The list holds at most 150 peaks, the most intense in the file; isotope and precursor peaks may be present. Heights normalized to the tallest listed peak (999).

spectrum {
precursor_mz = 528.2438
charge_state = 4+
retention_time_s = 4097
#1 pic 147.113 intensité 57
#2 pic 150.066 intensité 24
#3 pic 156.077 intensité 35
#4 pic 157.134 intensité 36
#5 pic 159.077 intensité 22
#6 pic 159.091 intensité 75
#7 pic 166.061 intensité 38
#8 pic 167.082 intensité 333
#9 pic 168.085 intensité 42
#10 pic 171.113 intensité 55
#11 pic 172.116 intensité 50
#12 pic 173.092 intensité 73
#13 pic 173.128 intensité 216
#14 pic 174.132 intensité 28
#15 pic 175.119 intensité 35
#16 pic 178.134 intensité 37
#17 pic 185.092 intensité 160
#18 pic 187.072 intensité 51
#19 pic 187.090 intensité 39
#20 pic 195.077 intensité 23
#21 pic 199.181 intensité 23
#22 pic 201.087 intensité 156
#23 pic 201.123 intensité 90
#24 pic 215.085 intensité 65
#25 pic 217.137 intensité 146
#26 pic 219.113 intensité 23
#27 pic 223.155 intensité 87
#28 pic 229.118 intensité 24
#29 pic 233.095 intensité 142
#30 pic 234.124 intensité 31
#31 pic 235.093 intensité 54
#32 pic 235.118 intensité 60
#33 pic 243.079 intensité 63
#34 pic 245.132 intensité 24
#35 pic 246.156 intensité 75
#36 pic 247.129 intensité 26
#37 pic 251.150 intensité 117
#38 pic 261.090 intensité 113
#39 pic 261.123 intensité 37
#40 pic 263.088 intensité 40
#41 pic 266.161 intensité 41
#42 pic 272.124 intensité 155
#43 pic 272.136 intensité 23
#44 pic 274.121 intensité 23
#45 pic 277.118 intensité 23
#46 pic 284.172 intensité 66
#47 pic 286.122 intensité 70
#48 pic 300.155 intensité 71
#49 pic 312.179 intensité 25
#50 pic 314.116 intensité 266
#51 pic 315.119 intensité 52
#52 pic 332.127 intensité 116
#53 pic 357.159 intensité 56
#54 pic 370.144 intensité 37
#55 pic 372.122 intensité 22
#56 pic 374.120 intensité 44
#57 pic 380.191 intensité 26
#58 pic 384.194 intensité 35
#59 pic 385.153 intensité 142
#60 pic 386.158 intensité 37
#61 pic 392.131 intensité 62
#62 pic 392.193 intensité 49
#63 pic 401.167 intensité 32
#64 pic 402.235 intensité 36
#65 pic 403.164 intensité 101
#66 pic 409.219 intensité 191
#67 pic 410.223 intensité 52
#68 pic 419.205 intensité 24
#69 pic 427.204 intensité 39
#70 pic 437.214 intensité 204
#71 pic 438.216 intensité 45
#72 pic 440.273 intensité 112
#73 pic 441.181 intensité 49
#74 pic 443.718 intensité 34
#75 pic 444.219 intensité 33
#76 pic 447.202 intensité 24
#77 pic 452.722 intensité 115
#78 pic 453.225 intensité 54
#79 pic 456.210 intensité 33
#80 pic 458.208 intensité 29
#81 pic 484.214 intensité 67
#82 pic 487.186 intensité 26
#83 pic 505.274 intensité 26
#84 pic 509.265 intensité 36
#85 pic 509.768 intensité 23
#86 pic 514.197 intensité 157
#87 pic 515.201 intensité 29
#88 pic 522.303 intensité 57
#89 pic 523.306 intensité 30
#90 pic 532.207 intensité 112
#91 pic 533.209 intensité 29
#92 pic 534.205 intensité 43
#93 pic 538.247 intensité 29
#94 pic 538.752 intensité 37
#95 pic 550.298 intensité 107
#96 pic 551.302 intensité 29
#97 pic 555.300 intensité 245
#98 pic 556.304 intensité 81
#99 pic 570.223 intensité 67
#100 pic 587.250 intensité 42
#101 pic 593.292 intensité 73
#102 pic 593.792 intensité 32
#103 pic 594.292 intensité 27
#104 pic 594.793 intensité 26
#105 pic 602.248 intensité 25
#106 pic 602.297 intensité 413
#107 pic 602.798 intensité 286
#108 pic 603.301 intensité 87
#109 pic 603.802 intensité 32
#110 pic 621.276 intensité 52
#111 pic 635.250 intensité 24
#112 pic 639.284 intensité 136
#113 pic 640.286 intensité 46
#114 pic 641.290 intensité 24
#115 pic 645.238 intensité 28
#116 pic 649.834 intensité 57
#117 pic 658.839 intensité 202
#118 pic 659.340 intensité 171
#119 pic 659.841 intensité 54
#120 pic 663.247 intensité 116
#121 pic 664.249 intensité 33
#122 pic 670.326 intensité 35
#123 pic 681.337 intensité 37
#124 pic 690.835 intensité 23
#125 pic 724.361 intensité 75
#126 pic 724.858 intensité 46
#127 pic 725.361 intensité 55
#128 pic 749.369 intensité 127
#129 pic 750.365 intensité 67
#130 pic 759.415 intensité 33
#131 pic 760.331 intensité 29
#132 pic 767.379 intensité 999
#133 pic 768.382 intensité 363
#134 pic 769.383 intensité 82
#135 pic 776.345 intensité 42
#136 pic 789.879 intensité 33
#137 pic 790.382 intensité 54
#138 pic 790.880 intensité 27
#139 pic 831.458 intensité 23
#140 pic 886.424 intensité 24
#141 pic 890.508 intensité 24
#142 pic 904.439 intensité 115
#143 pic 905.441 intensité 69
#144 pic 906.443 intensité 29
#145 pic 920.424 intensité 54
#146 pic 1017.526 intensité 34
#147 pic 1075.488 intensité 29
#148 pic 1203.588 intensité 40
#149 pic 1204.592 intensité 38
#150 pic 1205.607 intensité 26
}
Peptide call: EMAAEMMIGELHPDDRHK, probability 99%
Chemical formula: C87H140N26O29S3
Theoretical neutral mass: 2108.9442 Da
Error: +0.9 ppm
Explained intensity: 69%
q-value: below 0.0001
Source protein: Cytochrome b5 (cyb5a, A0A8C4NQ54)
Location: 76-93
Observed mass: 2108.946 Da
Residues the ladder does not order: E1-M2, G9-E10
Peak annotations: 147.113 is y1 | 159.077 is internal-GE-CO | 171.113 is internal-IG | 173.092 is internal-AE-CO | 187.072 is internal-GE | 201.087 is internal-AE | 217.137 is internal-MI-CO | 223.155 is internal-LH-CO | 233.095 is a2 | 235.093 is internal-MM-CO | 235.118 is internal-HP | 243.079 is b2-H2O | 245.132 is internal-MI | 251.150 is internal-LH | 261.090 is b2 | 263.088 is internal-MM | 266.161 is y2-H2O | 272.124 is internal-AAE | 272.136 is internal-DR | 274.121 is internal-MAA | 284.172 is y2 | 300.155 is internal-IGE | 314.116 is b3-H2O | 315.119 is b3-H2O isotope | 332.127 is b3 | 374.120 is internal-EMM-H2O | 380.191 is internal-ELH | 384.194 is y6++ | 385.153 is b4-H2O | 386.158 is b4-H2O isotope | 392.131 is internal-EMM | 403.164 is b4 | 437.214 is internal-GELH | 438.216 is internal-GELH isotope | 440.273 is y3 | 443.718 is y7-H2O++ | 444.219 is y7-H2O++ isotope | 452.722 is y7++ | 453.225 is y7++ isotope | 484.214 is internal-PDDR | 509.265 is y8++ | 509.768 is y8++ isotope | 514.197 is b5-H2O | 515.201 is b5-H2O isotope | 532.207 is b5 | 533.209 is b5 isotope | 555.300 is y4 | 556.304 is y4 isotope | 593.292 is y10-H2O++ | 593.792 is y10-H2O++ isotope | 594.292 is y10-H2O++ 2nd isotope | 594.793 is y10-H2O++ 3rd isotope | 602.297 is y10++ | 602.798 is y10++ isotope | 603.301 is y10++ 2nd isotope | 603.802 is y10++ 3rd isotope | 621.276 is internal-PDDRH | 635.250 is a6 | 645.238 is b6-H2O | 649.834 is y11-H2O++ | 658.839 is y11++ | 659.340 is y11++ isotope | 659.841 is y11++ 2nd isotope | 663.247 is b6 | 664.249 is b6 isotope | 670.326 is y5 | 724.361 is y12++ | 724.858 is y12++ isotope | 725.361 is y12++ 2nd isotope | 749.369 is y6-H2O | 767.379 is y6 | 768.382 is y6 isotope | 769.383 is y6 2nd isotope | 789.879 is y13++ | 790.382 is y13++ isotope | 790.880 is y13++ 2nd isotope | 886.424 is y7-H2O | 904.439 is y7 | 905.441 is y7 isotope | 906.443 is y7 2nd isotope | 1017.526 is y8 | 1203.588 is y10 | 1204.592 is y10 isotope

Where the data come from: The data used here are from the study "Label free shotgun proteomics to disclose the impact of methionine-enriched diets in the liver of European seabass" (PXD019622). Origin (species): Dicentrarchus labrax. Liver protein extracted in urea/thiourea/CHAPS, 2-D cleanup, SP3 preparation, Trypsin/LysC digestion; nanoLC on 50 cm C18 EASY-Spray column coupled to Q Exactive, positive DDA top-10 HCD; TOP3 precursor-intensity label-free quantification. Sample conditions: material: liver; time: 85 days of feeding. enzyme=trypsin. Spectra were acquired on Q Exactive.